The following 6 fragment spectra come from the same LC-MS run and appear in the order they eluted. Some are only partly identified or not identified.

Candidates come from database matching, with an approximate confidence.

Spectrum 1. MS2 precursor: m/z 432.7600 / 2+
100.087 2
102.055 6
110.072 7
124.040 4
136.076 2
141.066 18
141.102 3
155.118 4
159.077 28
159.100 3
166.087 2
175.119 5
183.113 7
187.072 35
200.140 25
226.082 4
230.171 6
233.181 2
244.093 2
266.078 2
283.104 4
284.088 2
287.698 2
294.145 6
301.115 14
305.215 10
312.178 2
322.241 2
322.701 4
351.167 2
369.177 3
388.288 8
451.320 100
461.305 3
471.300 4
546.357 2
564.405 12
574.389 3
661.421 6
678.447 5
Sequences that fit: no peptide assigned
Measured neutral mass: 863.505 Da

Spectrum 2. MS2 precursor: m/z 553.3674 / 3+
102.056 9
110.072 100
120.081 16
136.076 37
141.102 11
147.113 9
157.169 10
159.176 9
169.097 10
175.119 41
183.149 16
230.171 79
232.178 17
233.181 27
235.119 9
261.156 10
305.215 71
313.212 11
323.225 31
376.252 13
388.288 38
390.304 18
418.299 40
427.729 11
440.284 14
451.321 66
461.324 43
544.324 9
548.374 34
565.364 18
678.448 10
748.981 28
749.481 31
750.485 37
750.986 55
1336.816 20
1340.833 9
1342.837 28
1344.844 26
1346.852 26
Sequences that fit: none found
Measured neutral mass: 1657.080 Da

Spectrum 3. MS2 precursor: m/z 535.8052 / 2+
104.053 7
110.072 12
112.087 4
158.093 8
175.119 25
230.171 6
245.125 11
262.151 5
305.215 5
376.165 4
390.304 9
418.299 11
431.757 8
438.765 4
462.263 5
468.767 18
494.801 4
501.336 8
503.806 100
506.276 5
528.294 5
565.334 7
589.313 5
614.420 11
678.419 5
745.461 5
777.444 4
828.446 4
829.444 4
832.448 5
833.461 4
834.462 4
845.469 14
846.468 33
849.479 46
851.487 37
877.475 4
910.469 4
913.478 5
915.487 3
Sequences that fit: unidentified
Measured neutral mass: 1069.596 Da

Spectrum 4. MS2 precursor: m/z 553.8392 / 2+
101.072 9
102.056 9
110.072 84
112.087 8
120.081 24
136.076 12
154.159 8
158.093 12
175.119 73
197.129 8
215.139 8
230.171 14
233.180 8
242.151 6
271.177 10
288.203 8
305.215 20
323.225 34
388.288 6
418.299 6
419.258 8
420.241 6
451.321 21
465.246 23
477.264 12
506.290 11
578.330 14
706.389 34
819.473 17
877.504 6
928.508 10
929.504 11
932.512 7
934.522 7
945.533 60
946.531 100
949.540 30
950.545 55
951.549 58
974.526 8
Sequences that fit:
1) [TMTpro]-C[Carbamidomethyl]LGALLR (0.85)
2) something unlisted (0.15)
Molecular formula: C42[13C]7H88N12[15N]2O12S | Precursor error: +3.3 ppm | Share of listed intensity explained: 26% | Bond coverage: 5 of 6 | Protein match: Ankyrin repeat and LEM domain-containing protein 1 (ANKLE1, Q8NAG6) | Residues: 58-64 | Measured neutral mass: 1105.664 Da
What each peak is:
101.072 9 unassigned
102.056 9 unassigned
110.072 84 unassigned
112.087 8 imm. R-NH3
120.081 24 unassigned
136.076 12 unassigned
154.159 8 unassigned
158.093 12 y1-NH3
175.119 73 y1
197.129 8 unassigned
215.139 8 unassigned
230.171 14 unassigned
233.180 8 unassigned
242.151 6 internal LGA
271.177 10 y2-NH3
288.203 8 y2
305.215 20 cleaved tag
323.225 34 unassigned
388.288 6 unassigned
418.299 6 unassigned
419.258 8 unassigned
420.241 6 unassigned
451.321 21 unassigned
465.246 23 b1
477.264 12 unassigned
506.290 11 unassigned
578.330 14 b2
706.389 34 b4
819.473 17 b5
877.504 6 unassigned
928.508 10 unassigned
929.504 11 unassigned
932.512 7 unassigned
934.522 7 unassigned
945.533 60 unassigned
946.531 100 unassigned
949.540 30 unassigned
950.545 55 unassigned
951.549 58 unassigned
974.526 8 unassigned

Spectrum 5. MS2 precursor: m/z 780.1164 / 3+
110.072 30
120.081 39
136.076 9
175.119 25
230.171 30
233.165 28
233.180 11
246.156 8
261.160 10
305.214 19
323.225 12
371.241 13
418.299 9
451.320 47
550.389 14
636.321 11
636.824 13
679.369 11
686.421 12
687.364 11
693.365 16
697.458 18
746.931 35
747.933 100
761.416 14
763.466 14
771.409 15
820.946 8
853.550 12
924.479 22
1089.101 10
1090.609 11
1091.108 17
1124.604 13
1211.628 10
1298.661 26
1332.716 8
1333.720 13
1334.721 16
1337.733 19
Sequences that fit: unassigned
Measured neutral mass: 2337.327 Da

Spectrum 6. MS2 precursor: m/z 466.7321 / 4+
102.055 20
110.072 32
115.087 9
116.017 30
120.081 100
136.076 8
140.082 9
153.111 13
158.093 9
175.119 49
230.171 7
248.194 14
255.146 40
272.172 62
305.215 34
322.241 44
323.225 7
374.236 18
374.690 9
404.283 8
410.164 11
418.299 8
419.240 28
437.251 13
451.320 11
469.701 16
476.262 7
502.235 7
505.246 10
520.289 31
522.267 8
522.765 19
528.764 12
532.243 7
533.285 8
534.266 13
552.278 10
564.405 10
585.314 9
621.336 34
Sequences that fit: not identified
Measured neutral mass: 1862.899 Da

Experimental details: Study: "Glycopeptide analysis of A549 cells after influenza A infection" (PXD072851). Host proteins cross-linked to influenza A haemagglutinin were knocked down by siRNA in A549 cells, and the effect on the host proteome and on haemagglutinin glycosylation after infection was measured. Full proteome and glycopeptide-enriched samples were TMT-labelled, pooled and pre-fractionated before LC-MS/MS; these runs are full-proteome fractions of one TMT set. Cells lysed in strong lysis buffer, trypsin digestion, TMT labelling, glycopeptide enrichment with phenylboronic acid beads (glyco proteome), off-line pre-fractionation, nano-LC-MS/MS on Orbitrap (Q Exactive Plus / Exploris 480). Recorded for this sample: organism: Homo sapiens; influenza A virus; strain: A549; material: cells; fraction: F13. Proteolysis was carried out with trypsin. Acquired with HCD fragmentation.